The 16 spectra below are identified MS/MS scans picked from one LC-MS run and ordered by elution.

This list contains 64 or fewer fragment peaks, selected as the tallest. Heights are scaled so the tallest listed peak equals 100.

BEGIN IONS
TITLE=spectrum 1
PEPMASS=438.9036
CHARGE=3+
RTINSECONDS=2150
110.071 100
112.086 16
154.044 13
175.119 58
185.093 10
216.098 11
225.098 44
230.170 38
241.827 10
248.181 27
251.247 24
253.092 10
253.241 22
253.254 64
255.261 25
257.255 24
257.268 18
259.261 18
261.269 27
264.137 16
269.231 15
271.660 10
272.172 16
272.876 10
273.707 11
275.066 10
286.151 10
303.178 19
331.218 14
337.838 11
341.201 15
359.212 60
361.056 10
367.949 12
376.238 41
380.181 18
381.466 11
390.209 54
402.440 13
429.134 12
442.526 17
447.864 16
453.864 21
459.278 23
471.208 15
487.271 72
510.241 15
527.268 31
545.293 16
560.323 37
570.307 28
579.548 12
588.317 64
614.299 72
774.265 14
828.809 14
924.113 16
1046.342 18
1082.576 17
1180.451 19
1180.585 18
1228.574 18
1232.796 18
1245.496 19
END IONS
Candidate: (tmt)-EQTLSHSQR 0.99
Modified residues: a TMT 6/10/11-plex tag on the N-terminus
Monoisotopic mass: 1313.6891 Da
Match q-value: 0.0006
Labelled peaks: imm(H) (110.071) | imm(R-NH3) (112.086) | y1 (175.119) | internal SQ (216.098) | internal SH (225.098) | intact tag (230.170) | y4^2 (264.137) | y2-NH3 (286.151) | y2 (303.178) | a1 (331.218) | b1 (359.212) | y3 (390.209) | a2 (459.278) | b2 (487.271) | y4-NH3 (510.241) | y4 (527.268) | a3 (560.323) | b3-H2O (570.307) | b3 (588.317) | y5 (614.299)

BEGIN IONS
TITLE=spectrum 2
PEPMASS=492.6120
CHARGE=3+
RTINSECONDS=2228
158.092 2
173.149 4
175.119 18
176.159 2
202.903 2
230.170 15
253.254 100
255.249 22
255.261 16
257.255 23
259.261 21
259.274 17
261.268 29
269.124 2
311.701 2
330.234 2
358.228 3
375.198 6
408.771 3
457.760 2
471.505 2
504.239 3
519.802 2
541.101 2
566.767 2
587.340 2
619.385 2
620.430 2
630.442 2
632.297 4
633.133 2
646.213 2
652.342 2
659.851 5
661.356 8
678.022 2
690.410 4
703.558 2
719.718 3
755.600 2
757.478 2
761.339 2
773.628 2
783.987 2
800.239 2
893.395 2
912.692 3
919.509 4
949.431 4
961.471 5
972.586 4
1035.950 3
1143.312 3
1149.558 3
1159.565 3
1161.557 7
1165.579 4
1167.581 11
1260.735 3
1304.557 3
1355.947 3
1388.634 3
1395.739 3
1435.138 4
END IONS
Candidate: (tmt)-QK(tmt)EQEAER 0.90
Modified residues: a TMT 6/10/11-plex tag on the N-terminus and a TMT 6/10/11-plex tag on K2
Monoisotopic mass: 1474.8146 Da
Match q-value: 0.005
Labelled peaks: y1-NH3 (158.092) | y1 (175.119) | intact tag (230.170) | a1 (330.234) | b1 (358.228) | y3 (375.198) | y4 (504.239) | y5 (632.297) | y6 (761.339) | b4 (972.586)

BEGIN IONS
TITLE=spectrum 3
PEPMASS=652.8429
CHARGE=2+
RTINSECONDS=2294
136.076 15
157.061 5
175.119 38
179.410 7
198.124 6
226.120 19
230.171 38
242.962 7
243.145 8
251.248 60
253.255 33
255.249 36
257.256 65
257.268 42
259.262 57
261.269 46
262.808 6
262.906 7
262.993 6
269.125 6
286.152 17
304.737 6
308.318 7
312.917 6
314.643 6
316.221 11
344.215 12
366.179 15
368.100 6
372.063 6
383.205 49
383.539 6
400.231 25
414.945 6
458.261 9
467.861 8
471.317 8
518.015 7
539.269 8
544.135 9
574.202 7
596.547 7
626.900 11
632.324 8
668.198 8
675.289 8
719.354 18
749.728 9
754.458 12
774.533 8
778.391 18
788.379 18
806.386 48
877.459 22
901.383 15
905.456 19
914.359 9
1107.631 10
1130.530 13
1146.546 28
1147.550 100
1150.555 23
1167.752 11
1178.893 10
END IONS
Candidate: (tmt)-NNSSSSVPQR 0.99
Modified residues: a TMT 6/10/11-plex tag on the N-terminus
Monoisotopic mass: 1303.6683 Da
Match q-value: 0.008
Labelled peaks: y1 (175.119) | intact tag (230.171) | y2-NH3 (286.152) | a1 (316.221) | b1 (344.215) | y3-NH3 (383.205) | y3 (400.231) | b2 (458.261) | b4 (632.324) | b5 (719.354) | a6 (778.391) | b6-H2O (788.379) | b6 (806.386) | a7 (877.459) | b7 (905.456)

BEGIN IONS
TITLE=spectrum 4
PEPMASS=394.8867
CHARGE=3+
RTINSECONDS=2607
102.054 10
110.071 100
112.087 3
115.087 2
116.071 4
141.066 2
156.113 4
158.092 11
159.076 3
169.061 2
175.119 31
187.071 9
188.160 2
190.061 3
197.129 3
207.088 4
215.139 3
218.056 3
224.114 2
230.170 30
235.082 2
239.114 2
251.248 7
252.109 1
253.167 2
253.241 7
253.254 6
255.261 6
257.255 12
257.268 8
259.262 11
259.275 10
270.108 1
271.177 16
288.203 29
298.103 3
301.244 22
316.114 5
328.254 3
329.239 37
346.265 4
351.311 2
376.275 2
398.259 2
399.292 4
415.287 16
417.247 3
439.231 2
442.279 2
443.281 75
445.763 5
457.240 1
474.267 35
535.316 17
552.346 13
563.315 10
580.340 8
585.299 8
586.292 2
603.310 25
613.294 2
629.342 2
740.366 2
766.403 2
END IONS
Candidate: (tmt)-VNHEGEIR 0.99
Modified residues: a TMT 6/10/11-plex tag on the N-terminus
Monoisotopic mass: 1181.6356 Da
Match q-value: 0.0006
Labelled peaks: imm(E) (102.054) | imm(H) (110.071) | imm(R-NH3) (112.087) | y1-NH3 (158.092) | internal EG-CO (159.076) | internal EG-H2O (169.061) | y1 (175.119) | internal EG (187.071) | internal NH-CO (224.114) | intact tag (230.170) | internal NH (252.109) | y2-NH3 (271.177) | y2 (288.203) | internal EGE-H2O (298.103) | a1 (301.244) | internal EGE (316.114) | b1 (329.239) | a2 (415.287) | y3 (417.247) | b2 (443.281) | y4-NH3 (457.240) | y4 (474.267) | a3 (552.346) | b3-NH3 (563.315) | b3 (580.340) | y5-H2O (585.299) | y5 (603.310) | y6 (740.366) | b5 (766.403)

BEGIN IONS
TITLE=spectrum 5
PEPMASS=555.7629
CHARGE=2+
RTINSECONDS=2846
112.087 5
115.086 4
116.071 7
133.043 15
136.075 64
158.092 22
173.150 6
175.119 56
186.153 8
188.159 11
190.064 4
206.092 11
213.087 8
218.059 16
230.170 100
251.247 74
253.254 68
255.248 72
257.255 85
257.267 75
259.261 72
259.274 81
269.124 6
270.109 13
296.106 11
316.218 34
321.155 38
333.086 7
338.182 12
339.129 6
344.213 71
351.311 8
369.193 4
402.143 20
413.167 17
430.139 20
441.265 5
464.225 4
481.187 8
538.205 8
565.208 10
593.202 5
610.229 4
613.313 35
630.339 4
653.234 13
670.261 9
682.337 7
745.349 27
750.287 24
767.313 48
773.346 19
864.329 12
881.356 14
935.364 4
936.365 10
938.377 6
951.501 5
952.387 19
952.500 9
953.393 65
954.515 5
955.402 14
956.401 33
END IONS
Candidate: (tmt)-NPDGC(cam)YR 0.98
Modified residues: a TMT 6/10/11-plex tag on the N-terminus and carbamidomethylation on C5
Monoisotopic mass: 1109.5127 Da
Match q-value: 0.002
Labelled peaks: imm(R-NH3) (112.087) | imm(C(cam)) (133.043) | imm(Y) (136.075) | y1-NH3 (158.092) | y1 (175.119) | intact tag (230.170) | internal PDG (270.109) | a1 (316.218) | y2-NH3 (321.155) | internal DGC(cam) (333.086) | y2 (338.182) | b1 (344.213) | internal PDGC(cam) (430.139) | b2 (441.265) | y3-NH3 (481.187) | y4-NH3 (538.205) | internal PDGC(cam)Y (593.202) | b4 (613.313) | y5-NH3 (653.234) | y5 (670.261) | a5 (745.349) | y6-NH3 (750.287) | y6 (767.313) | b5 (773.346)

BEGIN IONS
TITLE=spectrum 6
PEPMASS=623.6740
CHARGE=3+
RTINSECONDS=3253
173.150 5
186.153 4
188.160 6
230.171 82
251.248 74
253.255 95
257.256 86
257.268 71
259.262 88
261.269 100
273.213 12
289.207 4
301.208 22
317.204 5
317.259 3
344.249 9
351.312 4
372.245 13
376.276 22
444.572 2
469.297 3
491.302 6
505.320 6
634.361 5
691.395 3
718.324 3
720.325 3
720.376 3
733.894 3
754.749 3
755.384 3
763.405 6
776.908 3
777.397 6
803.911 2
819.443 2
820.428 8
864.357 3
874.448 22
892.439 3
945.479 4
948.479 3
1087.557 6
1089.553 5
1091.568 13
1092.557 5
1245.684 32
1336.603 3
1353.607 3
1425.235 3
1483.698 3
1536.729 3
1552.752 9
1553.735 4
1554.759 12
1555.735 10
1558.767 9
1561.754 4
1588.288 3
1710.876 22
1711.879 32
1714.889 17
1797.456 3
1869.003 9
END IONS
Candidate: (tmt)-SSSK(tmt)EEEEEK(tmt) 0.90
Modified residues: a TMT 6/10/11-plex tag on the N-terminus, a TMT 6/10/11-plex tag on K4 and a TMT 6/10/11-plex tag on K10
Monoisotopic mass: 1867.9983 Da
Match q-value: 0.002
Labelled peaks: intact tag (230.171) | a1 (289.207) | b1 (317.204) | y1 (376.276) | y2 (505.320) | y3 (634.361) | y4 (763.405) | y9^2 (776.908) | y5 (892.439) | precursor (1869.003)

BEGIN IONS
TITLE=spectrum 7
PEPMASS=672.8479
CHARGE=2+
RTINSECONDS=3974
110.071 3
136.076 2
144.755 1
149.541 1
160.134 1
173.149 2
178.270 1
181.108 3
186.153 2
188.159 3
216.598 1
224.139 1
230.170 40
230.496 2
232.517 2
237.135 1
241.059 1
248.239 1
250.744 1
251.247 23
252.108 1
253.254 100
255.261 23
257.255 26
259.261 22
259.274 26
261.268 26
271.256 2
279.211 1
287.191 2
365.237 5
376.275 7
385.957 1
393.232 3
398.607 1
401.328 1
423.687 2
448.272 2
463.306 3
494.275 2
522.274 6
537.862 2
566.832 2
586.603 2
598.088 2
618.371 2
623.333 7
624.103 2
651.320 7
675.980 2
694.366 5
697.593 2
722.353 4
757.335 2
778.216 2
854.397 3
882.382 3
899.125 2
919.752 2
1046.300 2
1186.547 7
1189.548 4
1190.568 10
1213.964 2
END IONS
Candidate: (tmt)-YEEAC(cam)SK(tmt) 0.90
Modified residues: a TMT 6/10/11-plex tag on the N-terminus, carbamidomethylation on C5 and a TMT 6/10/11-plex tag on K7
Monoisotopic mass: 1343.6797 Da
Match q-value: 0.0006
Labelled peaks: imm(Y) (136.076) | intact tag (230.170) | a1 (365.237) | y1 (376.275) | b1 (393.232) | y2 (463.306) | a2 (494.275) | b2 (522.274) | y3 (623.333) | b3 (651.320) | y4 (694.366) | b4 (722.353) | b5 (882.382)

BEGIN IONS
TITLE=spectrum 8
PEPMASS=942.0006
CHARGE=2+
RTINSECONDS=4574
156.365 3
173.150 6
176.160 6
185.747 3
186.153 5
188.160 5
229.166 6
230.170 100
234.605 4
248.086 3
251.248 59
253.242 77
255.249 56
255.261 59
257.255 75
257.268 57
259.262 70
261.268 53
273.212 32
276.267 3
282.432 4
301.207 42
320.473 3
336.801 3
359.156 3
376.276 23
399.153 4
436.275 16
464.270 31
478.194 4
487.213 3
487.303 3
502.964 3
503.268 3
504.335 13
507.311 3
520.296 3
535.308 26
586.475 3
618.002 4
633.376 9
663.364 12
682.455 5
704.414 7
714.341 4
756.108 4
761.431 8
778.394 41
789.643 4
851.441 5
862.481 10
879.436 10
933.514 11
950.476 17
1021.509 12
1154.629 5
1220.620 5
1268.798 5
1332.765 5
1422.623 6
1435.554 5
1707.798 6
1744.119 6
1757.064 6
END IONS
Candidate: (tmt)-AYAQDTAATGAEQK(tmt) 0.99
Modified residues: a TMT 6/10/11-plex tag on the N-terminus and a TMT 6/10/11-plex tag on K14
Monoisotopic mass: 1881.9838 Da
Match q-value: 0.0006
Labelled peaks: intact tag (230.170) | a1 (273.212) | b1 (301.207) | internal DTAA (359.156) | y1 (376.276) | a2 (436.275) | b2 (464.270) | internal YAQD (478.194) | y2-NH3 (487.303) | y2 (504.335) | a3 (507.311) | b3 (535.308) | y3 (633.376) | b4 (663.364) | y4 (704.414) | y5 (761.431) | b5 (778.394) | a6 (851.441) | y6 (862.481) | b6 (879.436) | y7 (933.514) | b7 (950.476) | b8 (1021.509) | y10 (1220.620)

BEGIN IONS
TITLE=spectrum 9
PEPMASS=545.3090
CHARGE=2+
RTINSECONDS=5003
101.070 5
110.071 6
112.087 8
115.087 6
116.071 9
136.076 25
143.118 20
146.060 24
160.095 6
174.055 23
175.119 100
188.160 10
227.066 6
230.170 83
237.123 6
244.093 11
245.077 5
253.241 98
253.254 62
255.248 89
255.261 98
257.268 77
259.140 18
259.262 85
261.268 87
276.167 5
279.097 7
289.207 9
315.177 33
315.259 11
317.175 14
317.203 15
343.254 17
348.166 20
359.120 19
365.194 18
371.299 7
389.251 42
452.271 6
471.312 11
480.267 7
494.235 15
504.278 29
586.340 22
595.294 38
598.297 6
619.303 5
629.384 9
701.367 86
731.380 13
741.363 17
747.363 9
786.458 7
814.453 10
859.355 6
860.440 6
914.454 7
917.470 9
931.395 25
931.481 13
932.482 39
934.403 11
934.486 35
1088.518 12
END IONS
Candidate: (tmt)-LQDDLTR 0.99
Modified residues: a TMT 6/10/11-plex tag on the N-terminus
Monoisotopic mass: 1088.6029 Da
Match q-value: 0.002
Labelled peaks: imm(Q) (101.070) | imm(R-NH3) (112.087) | y1 (175.119) | intact tag (230.170) | y2-NH3 (259.140) | y2 (276.167) | a1 (315.259) | b1 (343.254) | internal QDD (359.120) | y3 (389.251) | b2 (471.312) | y4 (504.278) | b3 (586.340) | y5 (619.303) | b4 (701.367) | y6 (747.363) | a5 (786.458) | b5 (814.453)

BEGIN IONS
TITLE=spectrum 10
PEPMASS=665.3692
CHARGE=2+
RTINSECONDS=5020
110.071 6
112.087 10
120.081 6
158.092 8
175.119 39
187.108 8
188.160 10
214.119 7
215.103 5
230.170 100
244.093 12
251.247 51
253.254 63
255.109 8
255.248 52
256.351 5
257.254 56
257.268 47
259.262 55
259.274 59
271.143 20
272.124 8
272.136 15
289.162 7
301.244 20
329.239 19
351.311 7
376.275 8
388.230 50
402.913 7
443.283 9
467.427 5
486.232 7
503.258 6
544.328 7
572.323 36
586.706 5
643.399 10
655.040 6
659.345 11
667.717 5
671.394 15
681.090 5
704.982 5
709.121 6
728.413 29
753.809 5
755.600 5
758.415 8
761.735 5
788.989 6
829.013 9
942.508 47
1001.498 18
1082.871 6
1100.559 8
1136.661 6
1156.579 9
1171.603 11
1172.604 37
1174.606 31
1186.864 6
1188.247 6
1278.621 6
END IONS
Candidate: (tmt)-VNEVGVDVNR 0.99
Modified residues: a TMT 6/10/11-plex tag on the N-terminus
Monoisotopic mass: 1328.7251 Da
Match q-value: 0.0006
Labelled peaks: imm(R-NH3) (112.087) | y1-NH3 (158.092) | y1 (175.119) | intact tag (230.170) | internal GVD (272.124) | y2-NH3 (272.136) | y2 (289.162) | a1 (301.244) | b1 (329.239) | y3 (388.230) | b2 (443.283) | y4-NH3 (486.232) | y4 (503.258) | a3 (544.328) | b3 (572.323) | a4 (643.399) | y6 (659.345) | b4 (671.394) | b5 (728.413) | y7 (758.415) | b7 (942.508) | y9 (1001.498)

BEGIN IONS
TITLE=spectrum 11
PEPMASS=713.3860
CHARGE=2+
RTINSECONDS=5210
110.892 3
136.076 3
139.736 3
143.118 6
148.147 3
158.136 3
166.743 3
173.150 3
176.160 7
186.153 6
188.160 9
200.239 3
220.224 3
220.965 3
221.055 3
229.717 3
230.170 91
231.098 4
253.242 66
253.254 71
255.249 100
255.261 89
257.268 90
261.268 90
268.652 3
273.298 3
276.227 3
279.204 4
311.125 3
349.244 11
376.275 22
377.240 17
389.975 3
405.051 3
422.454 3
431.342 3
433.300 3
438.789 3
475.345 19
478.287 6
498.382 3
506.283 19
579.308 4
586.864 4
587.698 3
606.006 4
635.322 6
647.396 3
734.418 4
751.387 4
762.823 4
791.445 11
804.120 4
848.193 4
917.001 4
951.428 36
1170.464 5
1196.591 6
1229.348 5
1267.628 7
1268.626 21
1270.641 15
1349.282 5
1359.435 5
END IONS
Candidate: (tmt)-FEEGSGDVK(tmt) 0.99
Modified residues: a TMT 6/10/11-plex tag on the N-terminus and a TMT 6/10/11-plex tag on K9
Monoisotopic mass: 1424.7553 Da
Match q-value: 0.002
Labelled peaks: intact tag (230.170) | a1 (349.244) | y1 (376.275) | b1 (377.240) | y2 (475.345) | a2 (478.287) | b2 (506.283) | b3 (635.322) | y4 (647.396) | y5 (734.418) | y6 (791.445) | b7 (951.428)

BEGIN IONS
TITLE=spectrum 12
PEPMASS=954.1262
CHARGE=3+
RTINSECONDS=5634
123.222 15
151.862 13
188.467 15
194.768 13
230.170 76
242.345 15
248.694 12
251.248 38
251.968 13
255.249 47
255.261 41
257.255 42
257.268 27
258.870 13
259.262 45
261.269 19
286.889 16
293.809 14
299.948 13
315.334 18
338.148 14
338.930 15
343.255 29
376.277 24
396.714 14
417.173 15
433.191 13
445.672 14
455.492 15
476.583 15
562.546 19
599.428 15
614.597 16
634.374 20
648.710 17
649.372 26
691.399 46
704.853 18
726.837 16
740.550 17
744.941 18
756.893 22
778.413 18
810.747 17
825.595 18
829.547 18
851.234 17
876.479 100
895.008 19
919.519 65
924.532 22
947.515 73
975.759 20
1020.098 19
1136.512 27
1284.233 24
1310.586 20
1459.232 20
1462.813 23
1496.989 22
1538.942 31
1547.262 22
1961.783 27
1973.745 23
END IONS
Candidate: (tmt)-IYQGAGGAPPPGGEGGEGGDEEGSEK(tmt) 0.90
Modified residues: a TMT 6/10/11-plex tag on the N-terminus and a TMT 6/10/11-plex tag on K26
Monoisotopic mass: 2859.3565 Da
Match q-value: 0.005
Labelled peaks: intact tag (230.170) | b1 (343.255) | y1 (376.277) | b3 (634.374) | y4 (649.372) | b4 (691.399) | y5 (778.413) | b7 (876.479) | a8 (919.519) | b8 (947.515) | y9 (1136.512)

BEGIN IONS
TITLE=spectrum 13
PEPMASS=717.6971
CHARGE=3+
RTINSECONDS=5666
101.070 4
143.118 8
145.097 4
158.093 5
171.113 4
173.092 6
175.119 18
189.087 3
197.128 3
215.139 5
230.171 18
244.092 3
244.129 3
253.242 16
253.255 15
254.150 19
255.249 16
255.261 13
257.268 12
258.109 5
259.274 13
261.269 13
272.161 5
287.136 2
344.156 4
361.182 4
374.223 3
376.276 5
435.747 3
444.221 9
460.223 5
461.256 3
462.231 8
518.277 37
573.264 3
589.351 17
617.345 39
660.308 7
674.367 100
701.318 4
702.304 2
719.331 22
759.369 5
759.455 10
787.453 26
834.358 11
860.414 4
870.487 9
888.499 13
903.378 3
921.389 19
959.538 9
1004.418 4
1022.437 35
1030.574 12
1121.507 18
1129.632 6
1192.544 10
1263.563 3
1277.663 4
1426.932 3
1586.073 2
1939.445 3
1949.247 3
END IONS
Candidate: (tmt)-GSSGVGLTAAVTSDQETGER 0.99
Modified residues: a TMT 6/10/11-plex tag on the N-terminus
Monoisotopic mass: 2150.0654 Da
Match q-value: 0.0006
Labelled peaks: imm(Q) (101.070) | internal GL-CO (143.118) | internal TA-CO (145.097) | y1-NH3 (158.093) | internal GL (171.113) | internal TA (173.092) | y1 (175.119) | internal TS (189.087) | internal LT-H2O (197.128) | internal LT (215.139) | intact tag (230.171) | internal DQ (244.092) | internal SGV (244.129) | internal GLT-H2O (254.150) | internal QE (258.109) | internal GLT (272.161) | y2-NH3 (287.136) | y3-NH3 (344.156) | y3 (361.182) | b2 (374.223) | y4-H2O (444.221) | b3 (461.256) | y4 (462.231) | b4 (518.277) | y5-H2O (573.264) | a5 (589.351) | b5 (617.345) | b6 (674.367) | y6-H2O (701.318) | y6-NH3 (702.304) | y6 (719.331) | a7 (759.455) | b7 (787.453) | y7 (834.358) | b8-H2O (870.487) | b8 (888.499) | y8-H2O (903.378) | y8 (921.389) | b9 (959.538) | y9 (1022.437) | b10 (1030.574) | y10 (1121.507) | b11 (1129.632) | y11 (1192.544)

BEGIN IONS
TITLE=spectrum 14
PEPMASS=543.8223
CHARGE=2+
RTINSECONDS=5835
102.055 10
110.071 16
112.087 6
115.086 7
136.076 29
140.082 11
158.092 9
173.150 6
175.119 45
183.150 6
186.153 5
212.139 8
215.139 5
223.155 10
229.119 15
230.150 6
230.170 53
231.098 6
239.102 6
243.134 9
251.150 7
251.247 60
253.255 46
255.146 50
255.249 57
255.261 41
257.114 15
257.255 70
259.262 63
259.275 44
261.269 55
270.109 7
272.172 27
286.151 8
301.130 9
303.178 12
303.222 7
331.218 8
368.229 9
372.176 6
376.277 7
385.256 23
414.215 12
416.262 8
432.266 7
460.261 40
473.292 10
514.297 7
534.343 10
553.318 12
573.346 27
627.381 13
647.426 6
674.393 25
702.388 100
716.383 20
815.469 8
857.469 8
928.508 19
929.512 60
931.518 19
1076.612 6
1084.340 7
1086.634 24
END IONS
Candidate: (tmt)-TELELPR 0.98
Modified residues: a TMT 6/10/11-plex tag on the N-terminus
Monoisotopic mass: 1085.6284 Da
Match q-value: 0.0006
Labelled peaks: imm(E) (102.055) | imm(R-NH3) (112.087) | y1-NH3 (158.092) | y1 (175.119) | intact tag (230.170) | y2-NH3 (255.146) | y2 (272.172) | a1 (303.222) | b1 (331.218) | y3-NH3 (368.229) | internal ELE (372.176) | y3 (385.256) | a2 (432.266) | b2 (460.261) | y4 (514.297) | b3 (573.346) | y5 (627.381) | a4 (674.393) | b4 (702.388) | b5 (815.469) | precursor (1086.634)

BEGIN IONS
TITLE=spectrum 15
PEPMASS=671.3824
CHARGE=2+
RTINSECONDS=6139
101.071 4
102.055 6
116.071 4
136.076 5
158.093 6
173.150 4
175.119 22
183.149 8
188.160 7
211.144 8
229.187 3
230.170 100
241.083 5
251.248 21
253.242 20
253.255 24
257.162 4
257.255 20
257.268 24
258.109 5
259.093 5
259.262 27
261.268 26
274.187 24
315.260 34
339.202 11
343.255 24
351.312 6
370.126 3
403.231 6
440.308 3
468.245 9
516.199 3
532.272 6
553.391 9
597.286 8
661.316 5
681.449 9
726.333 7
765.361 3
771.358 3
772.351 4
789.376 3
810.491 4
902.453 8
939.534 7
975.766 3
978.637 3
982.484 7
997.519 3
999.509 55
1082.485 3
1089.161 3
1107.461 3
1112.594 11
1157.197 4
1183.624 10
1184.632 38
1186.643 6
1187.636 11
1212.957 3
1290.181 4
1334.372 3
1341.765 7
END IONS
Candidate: (tmt)-LPLQEEEVR 0.99
Modified residues: a TMT 6/10/11-plex tag on the N-terminus
Monoisotopic mass: 1340.7503 Da
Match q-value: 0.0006
Labelled peaks: imm(Q) (101.071) | imm(E) (102.055) | y1-NH3 (158.093) | y1 (175.119) | intact tag (230.170) | y2-NH3 (257.162) | y2 (274.187) | a1 (315.260) | internal PLQ (339.202) | b1 (343.255) | y3 (403.231) | b2 (440.308) | internal PLQE (468.245) | y4 (532.272) | b3 (553.391) | internal PLQEE (597.286) | y5 (661.316) | b4 (681.449) | internal PLQEEE (726.333) | y6-H2O (771.358) | y6-NH3 (772.351) | y6 (789.376) | b5 (810.491) | y7 (902.453) | b6 (939.534) | y8-NH3 (982.484) | y8 (999.509) | precursor (1341.765)

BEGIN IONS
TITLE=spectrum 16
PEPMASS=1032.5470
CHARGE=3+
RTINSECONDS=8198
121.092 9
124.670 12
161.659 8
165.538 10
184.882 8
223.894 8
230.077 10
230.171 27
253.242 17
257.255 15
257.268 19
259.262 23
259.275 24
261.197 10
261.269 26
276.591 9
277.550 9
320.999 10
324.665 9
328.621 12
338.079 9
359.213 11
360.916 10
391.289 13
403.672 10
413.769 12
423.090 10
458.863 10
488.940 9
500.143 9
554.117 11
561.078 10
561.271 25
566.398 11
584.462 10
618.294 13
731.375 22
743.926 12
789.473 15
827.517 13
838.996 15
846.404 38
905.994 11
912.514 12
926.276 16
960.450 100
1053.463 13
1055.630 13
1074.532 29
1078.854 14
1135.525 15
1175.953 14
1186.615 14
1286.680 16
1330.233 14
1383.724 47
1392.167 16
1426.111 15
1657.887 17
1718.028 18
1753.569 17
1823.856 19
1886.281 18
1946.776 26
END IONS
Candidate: (tmt)-ESDGIDNIIVVDNVPEVGPDRQEK(tmt) 0.90
Modified residues: a TMT 6/10/11-plex tag on the N-terminus and a TMT 6/10/11-plex tag on K24
Monoisotopic mass: 3094.6188 Da
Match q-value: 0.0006
Labelled peaks: intact tag (230.171) | b1 (359.213) | b3 (561.271) | b4 (618.294) | b5 (731.375) | y4 (789.473) | b6 (846.404) | y14^2 (905.994) | b7 (960.450) | b9 (1186.615) | y9 (1286.680) | y10 (1383.724)

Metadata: Sample: Mytilus galloprovincialis. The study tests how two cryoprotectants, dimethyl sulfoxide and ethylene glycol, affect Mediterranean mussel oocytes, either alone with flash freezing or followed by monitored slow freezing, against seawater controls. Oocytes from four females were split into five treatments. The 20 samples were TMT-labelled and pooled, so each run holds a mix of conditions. Proteolysis: trypsin. MS used: LTQ Orbitrap Elite.